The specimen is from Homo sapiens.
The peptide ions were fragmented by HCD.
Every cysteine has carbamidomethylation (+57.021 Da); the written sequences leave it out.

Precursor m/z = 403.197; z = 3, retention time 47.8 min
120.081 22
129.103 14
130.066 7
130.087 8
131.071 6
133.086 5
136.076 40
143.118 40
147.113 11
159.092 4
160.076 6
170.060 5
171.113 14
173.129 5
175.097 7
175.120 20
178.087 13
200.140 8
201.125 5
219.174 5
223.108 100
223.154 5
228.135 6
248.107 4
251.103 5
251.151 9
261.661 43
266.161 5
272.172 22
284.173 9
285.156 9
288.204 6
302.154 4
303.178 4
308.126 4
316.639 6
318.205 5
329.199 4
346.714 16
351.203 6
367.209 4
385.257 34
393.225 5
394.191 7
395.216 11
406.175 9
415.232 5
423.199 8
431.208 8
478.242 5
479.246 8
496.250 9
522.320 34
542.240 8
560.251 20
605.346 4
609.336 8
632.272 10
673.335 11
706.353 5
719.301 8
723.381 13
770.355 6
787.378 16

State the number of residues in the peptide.
10 residues.

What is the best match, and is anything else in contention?
SYGLNIEM(ox)HK (99%)

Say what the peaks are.
129.10	y1-H2O
130.09	y1-NH3
136.08	imm(Y)
147.11	y1
223.11	a2
251.10	b2
266.16	y2-H2O
284.17	y2
285.16	internal GLN
308.13	b3
367.21	y3-CH4SO
394.19	y6++
431.21	y3
479.25	y8++
496.25	y4-CH4SO
542.24	y4-H2O
560.25	y4
609.34	y5-CH4SO
673.34	y5
723.38	y6-CH4SO
770.36	y6-NH3
787.38	y6

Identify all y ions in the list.
y1, y2, y3, y4, y5, y6 and y8.

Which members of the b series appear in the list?
b2 and b3.